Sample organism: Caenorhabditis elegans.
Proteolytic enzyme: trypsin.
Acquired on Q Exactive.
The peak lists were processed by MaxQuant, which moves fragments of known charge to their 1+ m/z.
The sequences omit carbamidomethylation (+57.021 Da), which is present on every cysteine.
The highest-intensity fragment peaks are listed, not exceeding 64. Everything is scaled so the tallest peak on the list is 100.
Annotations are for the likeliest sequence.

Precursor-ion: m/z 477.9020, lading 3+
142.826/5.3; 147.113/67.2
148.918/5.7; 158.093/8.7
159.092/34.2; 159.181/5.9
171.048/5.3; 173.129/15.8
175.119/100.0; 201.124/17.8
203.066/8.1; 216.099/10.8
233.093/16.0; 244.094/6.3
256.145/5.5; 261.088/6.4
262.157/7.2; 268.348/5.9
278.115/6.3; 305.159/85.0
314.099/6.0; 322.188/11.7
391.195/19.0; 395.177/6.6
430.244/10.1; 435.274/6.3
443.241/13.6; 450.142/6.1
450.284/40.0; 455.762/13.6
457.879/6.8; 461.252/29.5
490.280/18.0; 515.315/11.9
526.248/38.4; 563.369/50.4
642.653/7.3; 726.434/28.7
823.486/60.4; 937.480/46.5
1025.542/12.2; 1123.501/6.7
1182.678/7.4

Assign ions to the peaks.
147.113  y1
823.486  y6
563.369  y4
450.284  y3
726.434  y5
455.762  y7^2
1025.542  y8
261.088  b2-17
278.115  b2

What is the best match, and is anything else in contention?
YNEDSPYLFRK
Confidence: 99%
Next best: -